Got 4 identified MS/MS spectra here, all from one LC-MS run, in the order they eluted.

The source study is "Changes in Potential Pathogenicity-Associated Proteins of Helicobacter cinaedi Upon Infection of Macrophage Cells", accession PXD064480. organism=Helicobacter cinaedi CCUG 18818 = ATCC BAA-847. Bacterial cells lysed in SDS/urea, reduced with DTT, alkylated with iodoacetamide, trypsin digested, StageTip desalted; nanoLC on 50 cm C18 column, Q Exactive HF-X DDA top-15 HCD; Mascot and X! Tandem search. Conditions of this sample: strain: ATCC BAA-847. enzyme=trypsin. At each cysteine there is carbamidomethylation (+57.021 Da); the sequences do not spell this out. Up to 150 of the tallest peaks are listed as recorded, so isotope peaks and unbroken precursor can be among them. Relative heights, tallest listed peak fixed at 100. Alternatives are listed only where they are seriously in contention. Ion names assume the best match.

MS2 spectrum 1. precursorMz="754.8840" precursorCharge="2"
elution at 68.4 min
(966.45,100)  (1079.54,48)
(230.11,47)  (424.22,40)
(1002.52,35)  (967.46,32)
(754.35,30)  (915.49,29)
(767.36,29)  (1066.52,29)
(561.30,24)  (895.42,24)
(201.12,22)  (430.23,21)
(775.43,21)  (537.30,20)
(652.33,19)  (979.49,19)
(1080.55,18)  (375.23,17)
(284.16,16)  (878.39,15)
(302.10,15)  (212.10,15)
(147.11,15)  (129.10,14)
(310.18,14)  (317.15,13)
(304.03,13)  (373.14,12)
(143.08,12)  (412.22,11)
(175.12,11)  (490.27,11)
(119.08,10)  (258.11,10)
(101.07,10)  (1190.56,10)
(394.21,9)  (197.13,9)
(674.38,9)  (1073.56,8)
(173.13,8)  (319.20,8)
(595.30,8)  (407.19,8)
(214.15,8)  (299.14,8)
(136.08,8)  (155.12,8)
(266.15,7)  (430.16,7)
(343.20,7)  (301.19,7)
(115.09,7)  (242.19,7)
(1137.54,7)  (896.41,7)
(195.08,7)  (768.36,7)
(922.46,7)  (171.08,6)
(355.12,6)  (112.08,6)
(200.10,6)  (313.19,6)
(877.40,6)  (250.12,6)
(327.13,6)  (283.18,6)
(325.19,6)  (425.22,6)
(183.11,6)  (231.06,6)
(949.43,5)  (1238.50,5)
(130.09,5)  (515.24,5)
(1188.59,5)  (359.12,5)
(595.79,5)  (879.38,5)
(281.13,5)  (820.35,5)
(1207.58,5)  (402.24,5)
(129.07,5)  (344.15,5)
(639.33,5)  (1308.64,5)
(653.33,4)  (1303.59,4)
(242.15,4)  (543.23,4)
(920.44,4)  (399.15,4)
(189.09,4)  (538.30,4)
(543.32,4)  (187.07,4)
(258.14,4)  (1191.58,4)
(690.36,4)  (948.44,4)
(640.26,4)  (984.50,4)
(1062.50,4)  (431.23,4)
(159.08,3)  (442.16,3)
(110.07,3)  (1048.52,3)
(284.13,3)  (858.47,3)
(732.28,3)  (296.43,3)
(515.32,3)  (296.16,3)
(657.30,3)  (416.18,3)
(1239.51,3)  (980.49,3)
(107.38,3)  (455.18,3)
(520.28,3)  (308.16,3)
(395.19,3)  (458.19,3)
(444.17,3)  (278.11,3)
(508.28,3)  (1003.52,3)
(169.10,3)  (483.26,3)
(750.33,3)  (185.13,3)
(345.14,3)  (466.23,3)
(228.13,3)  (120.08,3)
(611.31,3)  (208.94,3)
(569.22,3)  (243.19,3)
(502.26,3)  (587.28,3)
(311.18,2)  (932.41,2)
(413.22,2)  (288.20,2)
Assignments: 147.11 y1 +K, 310.18 y2 +Y, 424.22 y3 +N, 537.30 y4 +I, 652.33 y5 +D, 767.36 y6 +N(+0.98), 895.42 y7 +Q, 966.45 y8 +A, 1079.54 y9 +I, 1207.58 y10 +Q, 1308.64 y11 +T, 201.12 b2 +LS, 430.23 b4 +TQ, 543.32 b5 +I, 129.10 y1-H2O, 130.09 y1-NH3, 407.19 y3-NH3, 520.28 y4-NH3, 750.33 y6-NH3, 877.40 y7-H2O, 878.39 y7-NH3, 948.44 y8-H2O, 949.43 y8-NH3, 1062.50 y9-NH3, 595.30 y10-H2O++, 183.11 b2-H2O, 284.16 b3-H2O, 412.22 b4-H2O, 173.13 a2, 402.24 a4, 515.32 a5, 171.08 int(ST-H2O), 185.13 int(IA), 189.09 int(ST), 200.10 int(AQ), 212.10 int(TQ-H2O), 214.15 int(QI-CO), 228.13 int(IN), 230.11 int(TQ), 231.06 int(N(+0.98)D), 242.15 int(QI), 250.12 int(NY-CO), 278.11 int(NY), 299.14 int(STQ-H2O), 313.19 int(QIA), 317.15 int(STQ), 325.19 int(TQI-H2O), 343.20 int(TQI), 344.15 int(N(+0.98)DI), 359.12 int(QN(+0.98)D), 430.16 int(AQN(+0.98)D), 458.19 int(N(+0.98)DIN), 101.07 Q immonium, 136.08 Y immonium, 413.22 b4-H2O isotope, 425.22 y3 isotope, 431.23 b4 isotope, 595.79 y10-H2O++ isotope, 768.36 y6 isotope, 896.41 y7 isotope, 967.46 y8 isotope, 1080.55 y9 isotope
Top hit: LSTQIAQN(+0.98)DINYK - high, 99%
Mods: deamidation on N8; Order not shown by the fragments: L1-S2

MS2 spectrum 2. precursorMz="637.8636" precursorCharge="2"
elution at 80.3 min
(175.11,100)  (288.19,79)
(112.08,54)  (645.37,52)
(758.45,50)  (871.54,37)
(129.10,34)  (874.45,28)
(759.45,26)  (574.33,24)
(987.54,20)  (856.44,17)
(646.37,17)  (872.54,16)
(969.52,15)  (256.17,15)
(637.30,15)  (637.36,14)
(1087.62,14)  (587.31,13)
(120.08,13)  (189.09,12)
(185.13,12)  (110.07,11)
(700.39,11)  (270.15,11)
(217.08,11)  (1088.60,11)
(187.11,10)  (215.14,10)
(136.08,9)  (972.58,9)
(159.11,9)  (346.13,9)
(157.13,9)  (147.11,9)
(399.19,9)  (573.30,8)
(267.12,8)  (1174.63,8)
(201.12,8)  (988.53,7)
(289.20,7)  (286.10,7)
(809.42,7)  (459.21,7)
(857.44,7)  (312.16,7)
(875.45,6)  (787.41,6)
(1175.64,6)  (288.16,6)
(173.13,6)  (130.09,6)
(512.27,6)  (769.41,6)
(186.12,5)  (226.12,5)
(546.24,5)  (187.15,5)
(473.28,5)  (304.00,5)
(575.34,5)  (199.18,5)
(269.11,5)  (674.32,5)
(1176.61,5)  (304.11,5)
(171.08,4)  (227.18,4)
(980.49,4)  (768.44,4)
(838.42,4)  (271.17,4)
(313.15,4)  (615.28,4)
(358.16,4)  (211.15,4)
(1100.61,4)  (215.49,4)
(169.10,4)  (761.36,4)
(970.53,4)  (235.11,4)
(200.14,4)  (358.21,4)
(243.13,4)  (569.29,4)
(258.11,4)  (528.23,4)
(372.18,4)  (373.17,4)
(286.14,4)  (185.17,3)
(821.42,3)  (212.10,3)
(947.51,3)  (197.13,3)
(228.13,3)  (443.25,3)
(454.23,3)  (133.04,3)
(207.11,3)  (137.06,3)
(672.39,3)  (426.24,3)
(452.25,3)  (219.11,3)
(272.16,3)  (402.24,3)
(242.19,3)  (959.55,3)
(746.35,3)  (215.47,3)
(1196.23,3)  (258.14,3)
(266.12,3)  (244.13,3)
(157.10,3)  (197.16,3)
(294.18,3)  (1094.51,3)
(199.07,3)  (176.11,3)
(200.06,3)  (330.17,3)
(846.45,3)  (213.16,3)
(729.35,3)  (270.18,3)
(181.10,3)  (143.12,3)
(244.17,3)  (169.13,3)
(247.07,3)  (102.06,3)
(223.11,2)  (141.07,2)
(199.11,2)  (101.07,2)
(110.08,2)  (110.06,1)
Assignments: 402.24 y3 +NIR, 473.28 y4 +A, 574.33 y5 +T, 645.37 y6 +A, 758.45 y7 +L, 871.54 y8 +I, 972.58 y9 +T, 1087.62 y10 +N(+0.98), 1174.63 y11 +S, 187.11 b2 +VS, 700.39 b7, 271.17 y2-NH3, 169.10 b2-H2O, 159.11 a2, 672.39 a7, 637.36 prec++, 226.12 int(ATA-H2O), 244.13 int(ATA), 286.10 int(SN(+0.98)T-H2O), 304.11 int(SN(+0.98)T), 312.16 int(N(+0.98)TI-H2O), 330.17 int(N(+0.98)TI), 443.25 int(N(+0.98)TIL), 575.34 y5 isotope, 646.37 y6 isotope, 759.45 y7 isotope, 872.54 y8 isotope, 1175.64 y11 isotope
Top hit: VSN(+0.98)TILATANIR as its M+1 isotope - fairly high, 90%
Mods: deamidation on N3; Order not shown by the fragments: N10-R12

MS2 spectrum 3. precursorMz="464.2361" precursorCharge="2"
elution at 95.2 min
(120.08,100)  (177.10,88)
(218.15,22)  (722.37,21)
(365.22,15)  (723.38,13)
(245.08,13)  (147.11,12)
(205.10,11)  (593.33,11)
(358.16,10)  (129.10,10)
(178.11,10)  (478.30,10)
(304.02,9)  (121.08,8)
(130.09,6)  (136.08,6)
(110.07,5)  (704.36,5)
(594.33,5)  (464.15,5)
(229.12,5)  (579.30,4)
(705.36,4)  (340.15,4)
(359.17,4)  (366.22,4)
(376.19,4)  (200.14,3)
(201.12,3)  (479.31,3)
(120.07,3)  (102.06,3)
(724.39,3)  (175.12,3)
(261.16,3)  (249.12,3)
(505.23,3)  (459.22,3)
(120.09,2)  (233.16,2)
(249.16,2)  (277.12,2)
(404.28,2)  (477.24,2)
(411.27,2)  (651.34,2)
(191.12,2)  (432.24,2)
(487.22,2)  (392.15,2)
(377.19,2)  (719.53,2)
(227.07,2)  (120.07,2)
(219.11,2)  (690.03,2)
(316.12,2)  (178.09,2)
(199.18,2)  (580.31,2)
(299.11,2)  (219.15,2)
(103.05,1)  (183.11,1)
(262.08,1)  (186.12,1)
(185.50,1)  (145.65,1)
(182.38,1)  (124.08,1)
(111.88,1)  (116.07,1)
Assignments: 147.11 y1 +K, 218.15 y2 +A, 365.22 y3 +F, 478.30 y4 +L, 593.33 y5 +D, 722.37 y6 +E, 205.10 b2 +GF, 129.10 y1-H2O, 130.09 y1-NH3, 200.14 y2-H2O, 201.12 y2-NH3, 704.36 y6-H2O, 177.10 a2, 191.12 int(FA-CO), 219.11 int(FA), 227.07 int(ED-H2O), 229.12 int(DL), 233.16 int(LF-CO), 245.08 int(ED), 249.12 int(FE-CO), 261.16 int(LF), 277.12 int(FE), 340.15 int(EDL-H2O), 358.16 int(EDL), 376.19 int(DLF), 505.23 int(FEDL), 102.06 E immonium, 120.08 F immonium, 121.08 F immonium isotope, 178.11 a2 isotope, 219.15 y2 isotope, 359.17 int(EDL) isotope, 366.22 y3 isotope, 377.19 int(DLF) isotope, 479.31 y4 isotope, 594.33 y5 isotope, 705.36 y6-H2O isotope, 723.38 y6 isotope, 724.39 y6 2nd isotope
Top hit: GFEDLFAK as its M+1 isotope - high, 99%
Mods: none; Order not shown by the fragments: G1-F2

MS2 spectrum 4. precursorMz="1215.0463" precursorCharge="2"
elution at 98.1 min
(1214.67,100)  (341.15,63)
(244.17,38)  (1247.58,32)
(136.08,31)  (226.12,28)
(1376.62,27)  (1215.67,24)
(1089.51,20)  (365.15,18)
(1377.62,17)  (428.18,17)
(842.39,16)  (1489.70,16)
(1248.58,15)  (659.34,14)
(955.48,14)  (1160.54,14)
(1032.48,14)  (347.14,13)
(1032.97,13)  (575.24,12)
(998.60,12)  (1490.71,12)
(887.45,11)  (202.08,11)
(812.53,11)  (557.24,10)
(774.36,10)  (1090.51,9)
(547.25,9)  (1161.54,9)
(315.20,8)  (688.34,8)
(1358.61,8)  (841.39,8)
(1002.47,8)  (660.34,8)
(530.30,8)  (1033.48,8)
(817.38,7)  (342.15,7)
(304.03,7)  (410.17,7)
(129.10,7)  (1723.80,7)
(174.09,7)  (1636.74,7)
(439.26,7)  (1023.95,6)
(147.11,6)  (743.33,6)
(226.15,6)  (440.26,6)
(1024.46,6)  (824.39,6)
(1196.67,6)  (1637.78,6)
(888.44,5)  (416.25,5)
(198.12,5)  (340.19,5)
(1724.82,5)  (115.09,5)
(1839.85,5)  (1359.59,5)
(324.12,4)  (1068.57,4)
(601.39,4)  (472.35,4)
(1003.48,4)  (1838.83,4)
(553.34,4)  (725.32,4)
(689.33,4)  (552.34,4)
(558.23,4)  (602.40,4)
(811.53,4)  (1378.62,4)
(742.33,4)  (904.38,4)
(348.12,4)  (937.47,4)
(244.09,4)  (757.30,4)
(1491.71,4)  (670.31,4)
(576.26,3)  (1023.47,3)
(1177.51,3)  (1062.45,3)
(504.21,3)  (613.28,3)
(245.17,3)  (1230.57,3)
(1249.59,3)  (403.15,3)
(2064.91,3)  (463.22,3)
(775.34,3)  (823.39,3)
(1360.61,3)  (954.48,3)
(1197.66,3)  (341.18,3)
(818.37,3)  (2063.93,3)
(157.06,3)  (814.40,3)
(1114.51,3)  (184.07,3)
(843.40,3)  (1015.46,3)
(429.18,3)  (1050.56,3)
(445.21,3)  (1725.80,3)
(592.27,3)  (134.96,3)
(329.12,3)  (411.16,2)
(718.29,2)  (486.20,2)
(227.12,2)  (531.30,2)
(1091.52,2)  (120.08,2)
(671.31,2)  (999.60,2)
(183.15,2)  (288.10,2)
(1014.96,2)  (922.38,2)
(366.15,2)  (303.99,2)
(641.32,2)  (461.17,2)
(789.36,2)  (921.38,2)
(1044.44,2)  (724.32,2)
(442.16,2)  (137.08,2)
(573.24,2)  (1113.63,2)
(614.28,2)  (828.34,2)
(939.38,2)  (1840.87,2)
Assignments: 147.11 y1 +K, 244.17 y2 +P, 315.20 y3 +A, 416.25 y4 +T, 530.30 y5 +N, 659.34 y6 +E, 774.36 y7 +D, 887.45 y8 +L, 1002.47 y9 +D, 1089.51 y10 +S, 1160.54 y11 +A, 1247.58 y12 +S, 1376.62 y13 +E, 1489.70 y14 +I, 1723.80 y16 +SF, 1838.83 y17 +D, 2063.93 y19 +PQ, 1032.48 y19++, 202.08 b2 +NS, 365.15 b3 +Y, 939.38 b8, 129.10 y1-H2O, 226.15 y2-H2O, 641.32 y6-H2O, 1358.61 y13-H2O, 1359.59 y13-NH3, 1023.47 y19-H2O++, 1023.95 y19-NH3++, 184.07 b2-H2O, 347.14 b3-H2O, 348.12 b3-NH3, 921.38 b8-H2O, 174.09 a2, 198.12 int(PQ-CO), 226.12 int(PQ), 244.09 int(QD), 341.15 int(PQD), 428.18 int(PQDS), 463.22 int(DSFI), 504.21 int(YPQD), 575.24 int(PQDSF), 120.08 F immonium, 136.08 Y immonium, 137.08 Y immonium isotope, 227.12 int(PQ) isotope, 245.17 y2 isotope, 342.15 int(PQD) isotope, 366.15 b3 isotope, 429.18 int(PQDS) isotope, 531.30 y5 isotope, 660.34 y6 isotope, 888.44 y8 isotope, 922.38 b8-H2O isotope, 1003.48 y9 isotope, 1024.46 y19-NH3++ isotope, 1032.97 y19++ isotope, 1033.48 y19++ 2nd isotope, 1090.51 y10 isotope, 1091.52 y10 2nd isotope, 1161.54 y11 isotope, 1248.58 y12 isotope, 1377.62 y13 isotope, 1378.62 y13 2nd isotope, 1490.71 y14 isotope, 1491.71 y14 2nd isotope, 1839.85 y17 isotope, 1840.87 y17 2nd isotope
Top hit: NSYPQDSFIESASDLDENTAPK as its M+1 isotope - high, 99%
Mods: none; Order not shown by the fragments: N1-S2, P4-Q5, S7-F8